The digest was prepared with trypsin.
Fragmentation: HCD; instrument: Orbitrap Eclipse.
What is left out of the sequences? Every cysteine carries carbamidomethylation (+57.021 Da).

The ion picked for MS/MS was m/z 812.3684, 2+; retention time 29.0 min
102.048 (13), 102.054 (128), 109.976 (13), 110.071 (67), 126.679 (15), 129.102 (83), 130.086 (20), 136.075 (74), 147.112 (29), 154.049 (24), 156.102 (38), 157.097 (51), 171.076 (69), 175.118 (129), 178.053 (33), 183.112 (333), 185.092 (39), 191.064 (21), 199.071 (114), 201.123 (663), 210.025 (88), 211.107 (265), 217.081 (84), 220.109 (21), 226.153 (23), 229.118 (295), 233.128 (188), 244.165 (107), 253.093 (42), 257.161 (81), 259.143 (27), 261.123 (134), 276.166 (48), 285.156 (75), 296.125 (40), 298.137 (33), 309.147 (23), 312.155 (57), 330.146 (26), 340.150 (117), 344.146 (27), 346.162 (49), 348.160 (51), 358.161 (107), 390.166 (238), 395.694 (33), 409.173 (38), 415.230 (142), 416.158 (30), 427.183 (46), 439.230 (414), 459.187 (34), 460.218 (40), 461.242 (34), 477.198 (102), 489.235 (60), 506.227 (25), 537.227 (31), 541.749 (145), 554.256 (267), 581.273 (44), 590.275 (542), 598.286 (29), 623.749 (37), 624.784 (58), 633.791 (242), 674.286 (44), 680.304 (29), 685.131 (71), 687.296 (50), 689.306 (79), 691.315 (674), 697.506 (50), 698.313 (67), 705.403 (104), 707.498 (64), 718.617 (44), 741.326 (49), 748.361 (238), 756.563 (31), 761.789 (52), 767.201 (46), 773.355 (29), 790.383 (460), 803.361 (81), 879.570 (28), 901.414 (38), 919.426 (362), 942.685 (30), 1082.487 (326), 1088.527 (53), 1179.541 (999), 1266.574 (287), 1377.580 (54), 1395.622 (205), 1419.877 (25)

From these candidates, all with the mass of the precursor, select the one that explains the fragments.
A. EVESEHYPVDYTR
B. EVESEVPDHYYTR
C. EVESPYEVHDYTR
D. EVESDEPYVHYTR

Best fit: C

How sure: secure
Ions assigned: 102.054: a1, 110.071: imm(H), 136.075: imm(Y), 157.097: internal SP-CO, 175.118: y1, 185.092: internal SP, 199.071: internal ES-H2O, 201.123: a2, 211.107: b2-H2O, 217.081: internal ES, 229.118: b2, 233.128: internal PY-CO, 253.093: internal HD, 259.143: y2-NH3, 261.123: internal PY, 276.166: y2, 340.150: b3-H2O, 358.161: b3, 390.166: internal PYE, 395.694: y6²⁺, 416.158: internal HDY, 427.183: b4-H2O, 439.230: y3, 460.218: y7²⁺, 477.198: internal ESPY, 489.235: internal PYEV, 537.227: y4-NH3, 541.749: y8²⁺, 554.256: y4, 581.273: y9-H2O²⁺, 590.275: y9²⁺, 624.784: y10-H2O²⁺, 633.791: y10²⁺, 674.286: y5-NH3, 687.296: b6-H2O, 689.306: y11-H2O²⁺, 691.315: y5, 698.313: y11²⁺, 773.355: y6-NH3, 790.383: y6, 803.361: precursor-H2O²⁺, 901.414: y7-H2O, 919.426: y7, 1082.487: y8, 1179.541: y9, 1266.574: y10, 1395.622: y11